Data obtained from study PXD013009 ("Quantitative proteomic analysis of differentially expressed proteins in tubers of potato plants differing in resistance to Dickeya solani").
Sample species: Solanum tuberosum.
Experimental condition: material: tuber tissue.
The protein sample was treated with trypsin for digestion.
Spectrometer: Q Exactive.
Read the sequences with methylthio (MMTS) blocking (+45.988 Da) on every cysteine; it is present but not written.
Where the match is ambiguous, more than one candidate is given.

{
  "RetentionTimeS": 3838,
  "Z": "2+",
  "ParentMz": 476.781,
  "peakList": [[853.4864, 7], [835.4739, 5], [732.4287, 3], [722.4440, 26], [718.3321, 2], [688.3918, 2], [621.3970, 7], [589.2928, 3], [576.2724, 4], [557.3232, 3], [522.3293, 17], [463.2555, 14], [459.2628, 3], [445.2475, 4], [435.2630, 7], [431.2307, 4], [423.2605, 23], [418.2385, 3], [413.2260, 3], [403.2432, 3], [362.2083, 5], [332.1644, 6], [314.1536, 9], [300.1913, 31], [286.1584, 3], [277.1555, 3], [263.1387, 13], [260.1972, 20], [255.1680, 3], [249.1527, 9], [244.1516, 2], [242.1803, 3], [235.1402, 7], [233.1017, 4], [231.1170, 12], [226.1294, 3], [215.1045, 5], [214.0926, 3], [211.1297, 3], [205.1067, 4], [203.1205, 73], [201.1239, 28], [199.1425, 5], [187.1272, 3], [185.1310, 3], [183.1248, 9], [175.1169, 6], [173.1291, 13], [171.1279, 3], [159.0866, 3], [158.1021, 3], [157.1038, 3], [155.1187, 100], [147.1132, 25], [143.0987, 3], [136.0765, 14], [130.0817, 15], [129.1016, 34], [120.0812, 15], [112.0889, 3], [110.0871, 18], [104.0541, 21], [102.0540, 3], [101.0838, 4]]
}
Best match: VMTVVYIK (99%)
Modifications: none | Share of listed intensity explained: 52% | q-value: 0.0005 | Observed mass: 951.547 Da
Peak annotations: M immonium 104.0541, y1-18 129.1016, Y immonium 136.0765, y1 147.1132, a2 203.1205, b2 231.1170, y2 260.1972, internal TVV 300.1913, b3-18 314.1536, b3 332.1644, internal VVY 362.2083, b4-18 413.2260, y7-18(2+) 418.2385, y3 423.2605, b4 431.2307, internal TVVY 463.2555, y4 522.3293, y5 621.3970, y6 722.4440, y7-18 835.4739, y7 853.4864